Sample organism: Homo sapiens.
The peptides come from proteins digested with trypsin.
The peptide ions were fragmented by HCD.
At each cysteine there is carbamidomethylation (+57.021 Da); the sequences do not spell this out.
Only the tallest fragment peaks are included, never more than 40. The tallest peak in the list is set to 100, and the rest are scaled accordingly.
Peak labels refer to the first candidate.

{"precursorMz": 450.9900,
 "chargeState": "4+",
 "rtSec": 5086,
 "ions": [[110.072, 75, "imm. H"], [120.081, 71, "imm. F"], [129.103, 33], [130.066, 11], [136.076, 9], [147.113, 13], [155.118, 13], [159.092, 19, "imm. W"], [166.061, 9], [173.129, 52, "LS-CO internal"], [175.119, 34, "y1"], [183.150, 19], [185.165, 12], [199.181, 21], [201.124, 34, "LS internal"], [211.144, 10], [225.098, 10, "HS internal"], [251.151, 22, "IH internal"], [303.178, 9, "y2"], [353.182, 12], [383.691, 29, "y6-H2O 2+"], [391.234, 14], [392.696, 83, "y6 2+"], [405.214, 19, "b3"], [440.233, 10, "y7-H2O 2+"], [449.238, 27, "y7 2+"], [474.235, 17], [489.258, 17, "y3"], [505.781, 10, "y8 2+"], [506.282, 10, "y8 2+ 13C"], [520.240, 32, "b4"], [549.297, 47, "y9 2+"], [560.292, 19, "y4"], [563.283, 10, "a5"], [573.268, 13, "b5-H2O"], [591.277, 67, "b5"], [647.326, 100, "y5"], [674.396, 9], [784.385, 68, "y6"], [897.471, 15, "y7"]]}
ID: KFEDALSLIHSAWQR [99%]
Mods: none
Molecular formula: C82H125N23O23
Monoisotopic mass: 1799.9319 Da
Explained intensity: 81%
Bond coverage: 12 of 14
Protein's organism: Homo sapiens
Neutral mass: 1799.931 Da